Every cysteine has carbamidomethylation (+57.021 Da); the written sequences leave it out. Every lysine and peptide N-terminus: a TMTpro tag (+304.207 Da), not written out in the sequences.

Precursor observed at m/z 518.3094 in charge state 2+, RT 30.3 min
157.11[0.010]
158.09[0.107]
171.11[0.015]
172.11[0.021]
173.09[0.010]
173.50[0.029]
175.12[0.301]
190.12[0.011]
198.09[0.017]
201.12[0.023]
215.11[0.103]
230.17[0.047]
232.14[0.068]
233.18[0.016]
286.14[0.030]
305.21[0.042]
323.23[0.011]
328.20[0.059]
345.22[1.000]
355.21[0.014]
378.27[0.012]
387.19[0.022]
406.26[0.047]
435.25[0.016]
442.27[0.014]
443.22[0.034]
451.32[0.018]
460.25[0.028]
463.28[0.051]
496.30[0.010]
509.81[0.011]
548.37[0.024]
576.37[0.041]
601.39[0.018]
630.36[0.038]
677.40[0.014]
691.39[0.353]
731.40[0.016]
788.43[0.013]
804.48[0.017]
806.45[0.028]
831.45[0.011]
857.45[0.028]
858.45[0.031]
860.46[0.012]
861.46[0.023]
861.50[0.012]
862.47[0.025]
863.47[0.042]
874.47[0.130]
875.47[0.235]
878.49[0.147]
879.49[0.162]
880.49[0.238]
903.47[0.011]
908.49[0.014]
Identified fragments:
y1	175.12
y2	232.14
y3	345.22
y4	460.25
y6	630.36
b1	406.26
b2	463.28
b3	576.37
b4	691.39
b5	804.48
b6	861.50
y1-H2O	157.11
y1-NH3	158.09
y2-NH3	215.11
y3-NH3	328.20
y4-NH3	443.22
a1	378.27
a3	548.37
internal GL	171.11
internal GLD	286.14
tag ion	305.21
First choice: TGLDIGR (secure)
PTMs: only the fixed ones | Calculated mass: 1034.6045 Da | Precursor error: -0.2 ppm | Share of listed intensity explained: 62% | Bonds covered: 6 of 6 | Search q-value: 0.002 | Precursor neutral mass: 1034.604 Da | Residues whose order the peaks leave open: none

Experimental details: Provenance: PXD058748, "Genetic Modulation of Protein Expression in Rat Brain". The specimen is from Rattus norvegicus. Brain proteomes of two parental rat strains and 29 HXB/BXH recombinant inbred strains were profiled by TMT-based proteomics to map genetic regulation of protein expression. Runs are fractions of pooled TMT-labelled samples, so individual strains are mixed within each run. Protease for the digest: trypsin. The instrument in this experiment was Orbitrap Fusion; ions were fragmented by HCD.